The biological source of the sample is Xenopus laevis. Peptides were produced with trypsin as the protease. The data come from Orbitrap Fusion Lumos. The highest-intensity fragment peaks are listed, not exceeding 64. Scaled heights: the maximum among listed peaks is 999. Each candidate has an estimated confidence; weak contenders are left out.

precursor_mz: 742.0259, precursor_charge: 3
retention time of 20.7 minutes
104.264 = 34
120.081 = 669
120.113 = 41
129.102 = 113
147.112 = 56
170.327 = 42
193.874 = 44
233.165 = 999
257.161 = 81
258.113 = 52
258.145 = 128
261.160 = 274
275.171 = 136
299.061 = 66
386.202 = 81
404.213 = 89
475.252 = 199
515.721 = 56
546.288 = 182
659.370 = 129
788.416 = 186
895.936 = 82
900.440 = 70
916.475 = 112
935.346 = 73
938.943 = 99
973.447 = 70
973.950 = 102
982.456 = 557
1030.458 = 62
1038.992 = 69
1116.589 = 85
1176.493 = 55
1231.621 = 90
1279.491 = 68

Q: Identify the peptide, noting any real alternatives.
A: {"FLSSGEEDKDSLQELAAEQK": "99%"}

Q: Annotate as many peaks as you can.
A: {"120.081": "immonium F", "129.102": "y1-H2O", "147.112": "y1", "233.165": "a2", "257.161": "y2-H2O", "258.145": "y2-NH3", "261.160": "b2", "275.171": "y2", "386.202": "y3-H2O", "404.213": "y3", "475.252": "y4", "546.288": "y5", "659.370": "y6", "788.416": "y7", "916.475": "y8", "938.943": "y17^2+", "973.447": "y18-H2O^2+", "973.950": "y18-NH3^2+", "982.456": "y18^2+", "1038.992": "y19^2+", "1116.589": "y10", "1231.621": "y11"}

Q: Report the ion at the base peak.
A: m/z 233.165 is due to a2, that is, the first 2 residues (FL), charge 1+, minus CO.

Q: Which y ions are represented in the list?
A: y1, y2, y3, y4, y5, y6, y7, y8, y10, y11, y17, y18 and y19.

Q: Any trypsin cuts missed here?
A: 1, namely after K9.